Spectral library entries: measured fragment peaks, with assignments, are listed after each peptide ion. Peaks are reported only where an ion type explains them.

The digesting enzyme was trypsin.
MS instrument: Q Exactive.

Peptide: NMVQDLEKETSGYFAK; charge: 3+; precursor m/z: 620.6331
'120.081': 100 [immonium F]
'129.102': 81 [y1-H2O]
'130.086': 28 [y1-NH3]
'136.076': 86 [immonium Y]
'147.113': 40 [y1]
'200.139': 12 [y2-H2O]
'201.123': 27 [y2-NH3]
'218.096': 43 [a2]
'218.150': 26 [y2]
'228.134': 28 [VQ internal]
'229.118': 13 [DL internal]
'243.133': 13 [LE internal]
'244.093': 24 [QD internal]
'246.090': 24 [b2]
'343.163': 22 [VQD internal]
'345.158': 15 [b3]
'365.219': 20 [y3]
'672.335': 14 [y6]
'773.381': 20 [y7]
'902.427': 19 [y8]
'1030.523': 23 [y9]
Reliability: confident, 99%